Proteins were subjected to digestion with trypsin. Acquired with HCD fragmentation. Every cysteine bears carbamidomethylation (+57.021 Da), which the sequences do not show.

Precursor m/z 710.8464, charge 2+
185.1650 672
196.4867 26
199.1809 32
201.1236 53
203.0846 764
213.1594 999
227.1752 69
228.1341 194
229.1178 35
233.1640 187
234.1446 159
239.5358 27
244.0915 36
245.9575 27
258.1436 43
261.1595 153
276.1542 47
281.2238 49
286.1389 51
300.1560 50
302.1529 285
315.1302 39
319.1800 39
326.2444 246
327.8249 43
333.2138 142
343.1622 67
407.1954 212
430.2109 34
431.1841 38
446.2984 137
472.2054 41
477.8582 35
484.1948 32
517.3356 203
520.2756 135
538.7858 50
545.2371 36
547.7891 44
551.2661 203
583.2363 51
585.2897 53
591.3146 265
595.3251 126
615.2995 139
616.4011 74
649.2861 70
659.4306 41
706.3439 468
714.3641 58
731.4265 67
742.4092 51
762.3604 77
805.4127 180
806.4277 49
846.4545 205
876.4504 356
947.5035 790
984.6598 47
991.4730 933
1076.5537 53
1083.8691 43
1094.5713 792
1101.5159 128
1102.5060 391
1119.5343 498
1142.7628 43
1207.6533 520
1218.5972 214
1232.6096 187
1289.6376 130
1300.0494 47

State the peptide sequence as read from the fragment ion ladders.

Taking the precursor at m/z 710.8464 with its charge of 2+, we get a neutral mass of 1419.678 Da.

For the y series, read from the C-terminus and start from water plus a proton (19.018):
y2 276.1542: +257.1364 = a gap consistent with A + W, or E + K, or R + T
y3 407.1954: +131.0412 = M
y4 520.2756: +113.0802 = L/I
y5 591.3146: +71.0390 = A
y6 706.3439: +115.0293 = D
y7 805.4127: +99.0688 = V
y8 876.4504: +71.0377 = A
y9 991.4730: +115.0226 = D
y10 1119.5343: +128.0613 = Q
y11 1218.5972: +99.0629 = V
y12 1289.6376: +71.0404 = A
What is left from the last y ion to MH+: 131.05 = M

Beginning at a proton (1.007), read the b ions from the N-terminus:
b2 203.0846: +202.0773 = a gap consistent with A + M, or D + S, or T + T
b3 302.1529: +99.0683 = V
b4 430.2109: +128.0580 = Q
b5 545.2371: +115.0262 = D

Putting the steps together: MAVQDAVDALM<257.1364>. This is not a full sequence. I and L are not distinguished.

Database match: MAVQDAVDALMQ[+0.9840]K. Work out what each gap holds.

Q[+0.9840]K accounts for the 257.1364 gap (calc. 257.138).
The peptide's calculated mass is 1419.674 Da.

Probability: 0.99
Interpreted peaks:
- y2, 276.1542
- y3, 407.1954
- y4, 520.2756
- y5, 591.3146
- y6, 706.3439
- y7, 805.4127
- y8, 876.4504
- y9, 991.4730
- y10, 1119.5343
- y11, 1218.5972
- y12, 1289.6376
- b2, 203.0846
- b3, 302.1529
- b4, 430.2109
- b5, 545.2371
- y2-H2O, 258.1436
- y10-H2O, 1101.5159
- y10-NH3, 1102.5060
- y10-H2O 2+, 551.2661
- internal VQ, 228.1341
- internal QD, 244.0915
- internal DAV, 286.1389
- internal DAL, 300.1560
- internal QDA, 315.1302
- internal VQD, 343.1622